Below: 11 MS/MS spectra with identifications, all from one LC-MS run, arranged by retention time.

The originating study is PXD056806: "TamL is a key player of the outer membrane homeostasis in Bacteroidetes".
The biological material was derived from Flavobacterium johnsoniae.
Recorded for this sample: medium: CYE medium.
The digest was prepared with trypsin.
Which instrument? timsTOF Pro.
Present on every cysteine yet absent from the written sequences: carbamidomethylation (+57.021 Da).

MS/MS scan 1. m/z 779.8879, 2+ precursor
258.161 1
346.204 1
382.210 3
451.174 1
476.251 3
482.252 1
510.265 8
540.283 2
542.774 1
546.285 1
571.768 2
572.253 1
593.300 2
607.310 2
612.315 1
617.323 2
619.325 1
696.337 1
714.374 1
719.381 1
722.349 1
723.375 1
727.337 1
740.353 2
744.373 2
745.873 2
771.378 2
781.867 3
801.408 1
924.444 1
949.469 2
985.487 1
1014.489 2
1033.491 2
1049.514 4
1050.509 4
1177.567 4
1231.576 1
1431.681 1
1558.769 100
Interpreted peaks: 346.204 y_3; 546.285 y_5; 617.323 y_6; 1049.514 y_10; 1177.567 y_11; 744.373 y_15 2+; 382.210 b_5; 510.265 b_6; 740.353 b_8; 801.408 y_8-H2O; 1231.576 y_12-NH3; 593.300 b_7-H2O; 722.349 b_8-H2O; 924.444 b_10-H2O; 771.378 prec-NH3 2+; 1558.769 prec; 1050.509 y_10 13C
Possible identities: {"APAAAQTETTAAEAQK": "90%"}
PTMs: none | Calculated mass: 1557.7635 Da | Matched intensity: 80% | Backbone bonds with an ion: 7 of 15 | Protein match: DUF4369 domain-containing protein (SAMN05444388_103247, A0A1M5KXE3) | Neutral mass: 1557.761 Da | Order taken from the database: P2-A5, T7-E8, A12-E13, A14-K16

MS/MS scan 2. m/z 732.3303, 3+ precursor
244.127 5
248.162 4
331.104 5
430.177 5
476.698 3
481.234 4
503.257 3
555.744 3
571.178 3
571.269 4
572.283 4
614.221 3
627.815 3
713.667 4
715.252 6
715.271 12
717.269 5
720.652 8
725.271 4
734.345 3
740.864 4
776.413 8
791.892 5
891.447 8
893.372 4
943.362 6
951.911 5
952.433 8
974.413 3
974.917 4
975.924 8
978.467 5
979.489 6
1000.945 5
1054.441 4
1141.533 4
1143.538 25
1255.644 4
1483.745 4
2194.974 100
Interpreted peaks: 248.162 y_2; 776.413 y_7; 891.447 y_8; 978.467 y_9; 1141.533 y_10; 571.269 y_10 2+; 627.815 y_11 2+; 740.864 y_13 2+; 1000.945 y_17 2+; 614.221 b_5; 715.271 b_6; 1054.441 b_9; 974.413 b_17 2+; 481.234 y_9-NH3 2+; 2194.974 prec; 974.917 b_17 2+ 13C
Possible identities: {"GHVCCTPEIYSDGIDKDTK": "99%"}
PTMs: only the fixed ones | Calculated mass: 2193.9671 Da | Matched intensity: 57% | Backbone bonds with an ion: 9 of 18 | Protein match: OmpA family protein (SAMN05444388_108150, A0A1M5RHM6) | Neutral mass: 2193.969 Da | Order taken from the database: G1-H2, V3-C5, P7-E8, G13-D17, T18-K19

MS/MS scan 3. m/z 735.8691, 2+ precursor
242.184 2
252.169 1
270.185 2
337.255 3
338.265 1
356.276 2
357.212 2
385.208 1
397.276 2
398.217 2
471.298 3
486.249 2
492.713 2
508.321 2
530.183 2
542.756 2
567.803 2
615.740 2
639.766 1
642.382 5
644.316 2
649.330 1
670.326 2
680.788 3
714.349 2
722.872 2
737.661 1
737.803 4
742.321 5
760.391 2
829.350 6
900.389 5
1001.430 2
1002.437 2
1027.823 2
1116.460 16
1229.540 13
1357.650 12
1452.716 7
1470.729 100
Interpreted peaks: 742.321 y_6; 829.350 y_7; 900.389 y_8; 1001.430 y_9; 1116.460 y_10; 1229.540 y_11; 1357.650 y_12; 242.184 b_2; 642.382 b_6; 492.713 y_9-NH3 2+; 670.326 y_12-H2O 2+; 337.255 b_3-H2O; 385.208 b_8-NH3 2+; 1470.729 prec; 357.212 int. KID; 1002.437 y_9 13C
Possible identities: {"IKIDTASGSYMER": "99%"}
PTMs: none | Calculated mass: 1469.7184 Da | Matched intensity: 78% | Backbone bonds with an ion: 7 of 12 | Protein match: Elongation factor P (efp, A5FFT9) | Neutral mass: 1469.724 Da | Order taken from the database: G8-R13

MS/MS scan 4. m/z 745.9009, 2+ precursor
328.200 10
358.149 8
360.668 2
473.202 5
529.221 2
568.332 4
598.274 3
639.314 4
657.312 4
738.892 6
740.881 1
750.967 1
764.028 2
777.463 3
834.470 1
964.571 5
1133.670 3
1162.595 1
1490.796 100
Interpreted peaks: 777.463 y_6; 834.470 y_7; 529.221 b_5; 657.312 b_6; 639.314 b_6-H2O; 1490.796 prec
Possible identities: {"IDENGKGYVNIIR": "90%"}
PTMs: none | Calculated mass: 1489.7889 Da | Matched intensity: 69% | Backbone bonds with an ion: 3 of 12 | Neutral mass: 1489.787 Da | Order taken from the database: I1-G5, Y8-R13

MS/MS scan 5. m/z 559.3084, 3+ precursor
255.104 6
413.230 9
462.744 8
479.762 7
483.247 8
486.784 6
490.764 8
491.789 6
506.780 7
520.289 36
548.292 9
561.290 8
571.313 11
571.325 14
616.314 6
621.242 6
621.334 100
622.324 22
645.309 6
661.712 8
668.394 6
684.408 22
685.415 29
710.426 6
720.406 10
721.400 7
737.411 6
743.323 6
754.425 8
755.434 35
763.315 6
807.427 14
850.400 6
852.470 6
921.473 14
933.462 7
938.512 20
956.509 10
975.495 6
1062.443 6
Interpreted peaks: 520.289 y_4; 621.334 y_5; 720.406 y_6; 807.427 y_7; 921.473 y_8; 571.325 b_6; 684.408 b_7; 755.434 b_8; 956.509 b_10; 975.495 y_9-NH3; 483.247 b_5-NH3; 852.470 b_9-NH3; 938.512 b_10-H2O
Possible identities: {"KVNGTAIANSVTFTPR": "90%"}
PTMs: none | Calculated mass: 1674.9053 Da | Matched intensity: 57% | Backbone bonds with an ion: 7 of 15 | Protein match: DUF5723 domain-containing protein (SAMN05444388_10549, A0A1M5NL36) | Neutral mass: 1674.903 Da | Order taken from the database: K1-A6, F13-R16

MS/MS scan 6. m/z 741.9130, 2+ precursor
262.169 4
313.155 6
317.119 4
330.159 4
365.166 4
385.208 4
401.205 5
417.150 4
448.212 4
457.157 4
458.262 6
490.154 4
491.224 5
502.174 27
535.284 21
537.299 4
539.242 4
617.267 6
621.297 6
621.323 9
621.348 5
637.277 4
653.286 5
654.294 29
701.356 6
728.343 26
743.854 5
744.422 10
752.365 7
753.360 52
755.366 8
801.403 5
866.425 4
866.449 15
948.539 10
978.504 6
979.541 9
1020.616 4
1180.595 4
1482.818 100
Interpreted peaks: 535.284 y_4; 330.159 b_3; 458.262 b_4; 621.323 b_5; 948.539 b_8; 744.422 y_6-NH3; 1482.818 prec
Possible identities: {"ITDKYTIIPQYK": "90%"}
PTMs: none | Calculated mass: 1481.8130 Da | Matched intensity: 36% | Backbone bonds with an ion: 4 of 11 | Neutral mass: 1481.811 Da | Order taken from the database: I1-D3, T6-I8, P9-K12
Likely also present: DADAEIIVGGNYDK [z=2] - 502.174 b_5; 539.242 y_4; 653.286 y_6; 728.343 b_7

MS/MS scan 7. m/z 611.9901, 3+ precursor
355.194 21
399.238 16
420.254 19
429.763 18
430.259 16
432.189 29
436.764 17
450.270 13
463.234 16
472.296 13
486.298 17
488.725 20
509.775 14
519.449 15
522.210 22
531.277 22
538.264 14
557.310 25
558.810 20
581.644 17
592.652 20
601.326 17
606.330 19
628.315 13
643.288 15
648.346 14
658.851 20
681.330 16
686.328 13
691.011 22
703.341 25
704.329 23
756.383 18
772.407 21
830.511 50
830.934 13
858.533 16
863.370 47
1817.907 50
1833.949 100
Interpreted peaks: 703.341 y_6; 863.370 y_7; 432.189 y_7 2+; 488.725 y_8 2+; 538.264 y_9 2+; 420.254 b_3; 429.763 b_7 2+; 486.298 b_8 2+; 658.851 b_11 2+; 557.310 b_9-H2O 2+; 1833.949 prec
Possible identities: {"KYKPEIVLCNAIDDR": "90%"}
PTMs: only the fixed ones | Calculated mass: 1832.9455 Da | Matched intensity: 37% | Backbone bonds with an ion: 6 of 14 | Protein match: Bacillithiol biosynthesis deacetylase BshB1 (SAMN05444388_102249, A0A1M5ITR4) | Neutral mass: 1832.948 Da | Order taken from the database: K1-K3, P4-I6, N10-A11, I12-R15

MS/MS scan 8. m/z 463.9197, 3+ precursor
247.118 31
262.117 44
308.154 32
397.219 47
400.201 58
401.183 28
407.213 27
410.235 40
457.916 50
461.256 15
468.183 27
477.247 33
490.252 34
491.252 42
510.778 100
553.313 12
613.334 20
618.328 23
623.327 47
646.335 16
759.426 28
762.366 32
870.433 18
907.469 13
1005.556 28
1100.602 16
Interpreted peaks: 490.252 y_4; 397.219 y_6 2+; 907.469 y_7; 510.778 y_8 2+; 457.916 prec-H2O 3+
Possible identities: {"QQLLNRFDLDK": "90%"}
PTMs: none | Calculated mass: 1388.7412 Da | Matched intensity: 28% | Backbone bonds with an ion: 4 of 10 | Protein match: Candidate alpha-glycosyltransferase Glycosyltransferase family 4 (Fjoh_0340, A5FN35) | Neutral mass: 1388.737 Da | Order taken from the database: Q1-L3, R6-F7, D8-K11

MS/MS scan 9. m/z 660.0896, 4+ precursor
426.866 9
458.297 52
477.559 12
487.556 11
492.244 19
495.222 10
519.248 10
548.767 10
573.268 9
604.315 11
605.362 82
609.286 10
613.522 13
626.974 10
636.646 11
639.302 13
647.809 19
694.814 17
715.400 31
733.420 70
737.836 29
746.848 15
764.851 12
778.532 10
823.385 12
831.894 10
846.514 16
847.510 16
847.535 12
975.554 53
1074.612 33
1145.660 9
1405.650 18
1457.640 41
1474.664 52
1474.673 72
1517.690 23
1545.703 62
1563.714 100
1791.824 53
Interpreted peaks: 458.297 y_4; 605.362 y_5; 733.420 y_6; 846.514 y_7; 975.554 y_8; 1074.612 y_9; 1145.660 y_10; 604.315 b_5; 639.302 b_11 2+; 1405.650 b_12; 746.848 b_13 2+; 1563.714 b_14; 831.894 b_15 2+; 1791.824 b_16; 715.400 y_6-H2O; 573.268 b_10-H2O 2+; 694.814 b_12-NH3 2+; 1474.673 b_13-H2O; 737.836 b_13-H2O 2+; 1545.703 b_14-H2O; 823.385 b_15-NH3 2+; 847.510 y_7 13C
Possible identities: {"KQFAEATHSYNQSAVELQFPTIK": "90%"}
PTMs: none | Calculated mass: 2636.3235 Da | Matched intensity: 73% | Backbone bonds with an ion: 10 of 22 | Protein match: Outer membrane protein TolC (SAMN05444388_104238, A0A1M5MND3) | Neutral mass: 2636.329 Da | Order taken from the database: K1-E5, A6-N11, P20-K23

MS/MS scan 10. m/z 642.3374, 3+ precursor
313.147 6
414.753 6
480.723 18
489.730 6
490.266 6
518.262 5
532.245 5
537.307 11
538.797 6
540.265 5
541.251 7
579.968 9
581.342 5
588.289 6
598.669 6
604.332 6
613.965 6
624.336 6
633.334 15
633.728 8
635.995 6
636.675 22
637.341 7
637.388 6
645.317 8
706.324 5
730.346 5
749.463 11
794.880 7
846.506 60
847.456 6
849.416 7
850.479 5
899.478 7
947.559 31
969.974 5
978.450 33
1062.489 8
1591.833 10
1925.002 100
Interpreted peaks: 537.307 y_4; 749.463 y_6; 846.506 y_7; 947.559 y_8; 538.797 y_9 2+; 633.334 b_5; 849.416 b_7; 978.450 b_8; 489.730 b_8 2+; 645.317 b_11 2+; 414.753 y_7-H2O 2+; 730.346 b_6-H2O; 480.723 b_8-H2O 2+; 1062.489 b_9-NH3; 636.675 prec-NH3 3+; 1925.002 prec; 490.266 int. VKFD
Possible identities: {"DRFTLDTETPLVKFDK": "90%"}
PTMs: none | Calculated mass: 1923.9942 Da | Matched intensity: 71% | Backbone bonds with an ion: 7 of 15 | Protein match: Ig-like domain-containing protein (SAMN05444388_109157, A0A1M5S839) | Neutral mass: 1923.990 Da | Order taken from the database: D1-L5, D6-T7, K13-K16

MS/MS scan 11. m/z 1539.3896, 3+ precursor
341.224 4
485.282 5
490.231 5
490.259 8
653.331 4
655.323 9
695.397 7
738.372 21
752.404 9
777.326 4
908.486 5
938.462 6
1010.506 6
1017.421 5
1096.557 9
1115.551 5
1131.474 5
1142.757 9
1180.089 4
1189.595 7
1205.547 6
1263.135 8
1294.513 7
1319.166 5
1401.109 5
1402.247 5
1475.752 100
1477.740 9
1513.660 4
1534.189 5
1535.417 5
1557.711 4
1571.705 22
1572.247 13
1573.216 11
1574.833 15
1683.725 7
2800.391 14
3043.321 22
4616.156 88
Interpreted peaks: 490.259 y_4; 653.331 y_5; 752.404 y_6; 938.462 y_8; 1475.752 y_14; 738.372 y_14 2+; 1574.833 y_15; 908.486 y_17 2+; 1096.557 y_20 2+; 1319.166 y_24 2+; 2800.391 y_25; 1180.089 y_22-H2O 2+; 4616.156 prec
Possible identities: {"NYQYGDQFNYAGTFFYLFNANDFQIVPQAGLAGEVYQTNK": "90%"}
PTMs: none | Calculated mass: 4615.1397 Da | Matched intensity: 59% | Backbone bonds with an ion: 10 of 39 | Protein match: Transporter (SAMN05444388_102590, A0A1M5JLB0) | Neutral mass: 4615.147 Da | Order taken from the database: N1-F15, L17-A20, N21-F23, Q24-I25, P27-A32, G33-E34, Q37-K40